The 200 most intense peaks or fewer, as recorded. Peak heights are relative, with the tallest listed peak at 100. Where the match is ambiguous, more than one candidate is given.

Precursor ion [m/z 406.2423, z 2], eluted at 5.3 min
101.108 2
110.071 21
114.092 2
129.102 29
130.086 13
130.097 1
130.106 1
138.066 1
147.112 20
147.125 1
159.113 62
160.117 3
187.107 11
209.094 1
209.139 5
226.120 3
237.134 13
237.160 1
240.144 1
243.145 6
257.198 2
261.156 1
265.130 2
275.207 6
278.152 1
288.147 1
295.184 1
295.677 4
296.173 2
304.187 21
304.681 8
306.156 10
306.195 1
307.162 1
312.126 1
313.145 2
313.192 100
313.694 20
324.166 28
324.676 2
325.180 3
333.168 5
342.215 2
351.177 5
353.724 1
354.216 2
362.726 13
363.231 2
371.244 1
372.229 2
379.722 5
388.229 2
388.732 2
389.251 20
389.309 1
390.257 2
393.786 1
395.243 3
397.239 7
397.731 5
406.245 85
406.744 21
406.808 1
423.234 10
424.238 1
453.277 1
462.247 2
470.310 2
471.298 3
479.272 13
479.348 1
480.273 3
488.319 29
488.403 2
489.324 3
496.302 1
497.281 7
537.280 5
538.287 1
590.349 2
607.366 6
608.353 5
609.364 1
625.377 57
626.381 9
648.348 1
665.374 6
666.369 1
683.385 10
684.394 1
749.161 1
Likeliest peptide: SVHVNKK [almost certain, 99%]
Molecular formula: C35H62N12O10; Error: -1.4 ppm; Cleavages seen: 6 of 6; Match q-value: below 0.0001; Protein match: Small ribosomal subunit protein uS10 (rpsJ, B2UMU1); Organism: Akkermansia muciniphila; Measured neutral mass: 810.470 Da; Order not fixed by the main ion series: none
Assigned peaks: 147.112 [y1] | 275.207 [y2] | 389.251 [y3] | 488.319 [y4] | 625.377 [y5] | 313.192 [y5++] | 362.726 [y6++] | 187.107 [b2] | 324.166 [b3] | 423.234 [b4] | 537.280 [b5] | 665.374 [b6] | 129.102 [y1-H2O] | 130.086 [y1-NH3] | 257.198 [y2-H2O] | 470.310 [y4-H2O] | 608.353 [y5-NH3] | 304.681 [y5-NH3++] | 354.216 [y6-NH3++] | 306.156 [b3-H2O] | 648.348 [b6-NH3] | 324.676 [b6-NH3++] | 159.113 [a2] | 296.173 [a3] | 397.239 [precursor-H2O++] | 397.731 [precursor-NH3++] | 406.245 [precursor++] | 209.139 [int(VH-CO)] | 237.134 [int(VH)] | 243.145 [int(NK)] | 342.215 [int(VNK)] | 351.177 [int(HVN)] | 479.272 [int(HVNK)] | 101.108 [imm(K)] | 110.071 [imm(H)] | 130.106 [y1-H2O M+1] | 160.117 [a2 M+1] | 307.162 [b3-H2O M+1] | 313.694 [y5++ M+1] | 363.231 [y6++ M+1] | 390.257 [y3 M+1] | 406.744 [precursor++ M+1] | 424.238 [b4 M+1] | 480.273 [int(HVNK) M+1] | 489.324 [y4 M+1] | 538.287 [b5 M+1] | 626.381 [y5 M+1]

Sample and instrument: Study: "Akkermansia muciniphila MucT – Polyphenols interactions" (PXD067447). Source organism: Akkermansia muciniphila ATCC BAA-835. Sample conditions: strain: MucT (ATCC BAA-835); material: cells; medium: basal medium; treatment: vehicle control; time: 12 h. Enzymatic digestion was performed using trypsin. Acquisition: HCD on Orbitrap Exploris 480.